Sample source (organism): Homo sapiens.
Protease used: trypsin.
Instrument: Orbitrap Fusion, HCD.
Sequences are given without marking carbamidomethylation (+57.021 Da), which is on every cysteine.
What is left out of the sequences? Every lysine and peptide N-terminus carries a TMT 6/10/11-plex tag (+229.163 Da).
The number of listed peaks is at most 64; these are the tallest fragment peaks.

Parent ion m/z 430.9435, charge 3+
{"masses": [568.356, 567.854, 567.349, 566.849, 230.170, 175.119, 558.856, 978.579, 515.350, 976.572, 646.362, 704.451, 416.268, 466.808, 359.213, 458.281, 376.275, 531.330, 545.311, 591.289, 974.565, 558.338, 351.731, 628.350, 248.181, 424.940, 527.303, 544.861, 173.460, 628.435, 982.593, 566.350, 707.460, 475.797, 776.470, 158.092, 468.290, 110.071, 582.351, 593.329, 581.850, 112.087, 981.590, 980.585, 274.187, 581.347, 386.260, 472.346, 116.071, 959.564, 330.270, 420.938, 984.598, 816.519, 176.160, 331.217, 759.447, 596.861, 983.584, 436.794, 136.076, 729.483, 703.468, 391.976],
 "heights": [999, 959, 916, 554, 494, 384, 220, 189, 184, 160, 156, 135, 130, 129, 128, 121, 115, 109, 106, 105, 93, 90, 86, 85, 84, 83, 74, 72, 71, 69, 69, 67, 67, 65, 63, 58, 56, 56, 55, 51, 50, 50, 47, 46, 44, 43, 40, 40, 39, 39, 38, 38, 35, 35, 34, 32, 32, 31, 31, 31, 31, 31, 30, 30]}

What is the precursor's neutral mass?
1289.809 Da. Working: subtract the proton mass 1.00728 from the m/z, then multiply by 3.

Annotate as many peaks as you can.
ion	m/z
cleaved tag	230.170
y1	175.119
b6(2+)	558.856
y2-NH3	515.350
b4	646.362
y6(2+)	466.808
b1	359.213
b2	458.281
b3	545.311
b4-H2O	628.350
prec-H2O(3+)	424.940
b3-H2O	527.303
y3-NH3	628.435
y1-NH3	158.092
immonium R-NH3	112.087
y5-NH3	816.519
a1	331.217
b5	759.447
y4-NH3	729.483

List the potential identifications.
- EVSTLKR (very high, 99%)

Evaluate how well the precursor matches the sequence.
Calc. m/z 430.9430, error +1.1 ppm.

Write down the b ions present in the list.
b1, b2, b3, b4, b5 and b6.